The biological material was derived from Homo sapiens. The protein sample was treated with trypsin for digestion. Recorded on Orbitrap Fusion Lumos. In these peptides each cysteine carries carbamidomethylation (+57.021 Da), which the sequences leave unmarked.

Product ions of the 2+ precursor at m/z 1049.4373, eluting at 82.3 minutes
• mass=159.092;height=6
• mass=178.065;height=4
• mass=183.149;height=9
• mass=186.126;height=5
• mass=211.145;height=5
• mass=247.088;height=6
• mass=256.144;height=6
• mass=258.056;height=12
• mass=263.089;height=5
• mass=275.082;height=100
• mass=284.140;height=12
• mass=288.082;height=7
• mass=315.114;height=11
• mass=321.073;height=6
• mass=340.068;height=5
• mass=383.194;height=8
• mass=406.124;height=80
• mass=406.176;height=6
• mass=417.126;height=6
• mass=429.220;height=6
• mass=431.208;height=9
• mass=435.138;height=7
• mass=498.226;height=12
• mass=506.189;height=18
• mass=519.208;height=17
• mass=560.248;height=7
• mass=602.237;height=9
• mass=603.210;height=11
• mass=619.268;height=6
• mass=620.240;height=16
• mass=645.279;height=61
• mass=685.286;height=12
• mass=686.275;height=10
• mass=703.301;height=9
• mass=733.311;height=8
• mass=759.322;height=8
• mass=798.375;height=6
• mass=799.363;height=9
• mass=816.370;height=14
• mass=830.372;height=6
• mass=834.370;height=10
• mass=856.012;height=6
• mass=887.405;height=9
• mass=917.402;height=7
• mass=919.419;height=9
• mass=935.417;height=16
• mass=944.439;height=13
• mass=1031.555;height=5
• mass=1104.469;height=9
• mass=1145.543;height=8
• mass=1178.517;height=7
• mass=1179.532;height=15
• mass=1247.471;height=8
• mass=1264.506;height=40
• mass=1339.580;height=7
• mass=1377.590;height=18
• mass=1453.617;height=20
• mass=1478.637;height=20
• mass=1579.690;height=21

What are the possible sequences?
NCMLTTICCGKNPLGDDE (99%)

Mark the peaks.
183.149 int PL-CO, 186.126 int GK, 211.145 int PL, 247.088 a2, 258.056 b2-NH3, 263.089 y2, 275.082 b2, 288.082 int GDD, 321.073 int CC, 383.194 int PLGD, 406.124 b3, 417.126 y4-H2O, 435.138 y4, 498.226 int PLGDD, 506.189 int CCGK, 519.208 b4, 645.279 y6, 703.301 b6-H2O, 759.322 y7, 944.439 y9, 1104.469 y10, 1247.471 y11-NH3, 1264.506 y11, 1339.580 b11, 1377.590 y12, 1453.617 b12, 1478.637 y13, 1579.690 y14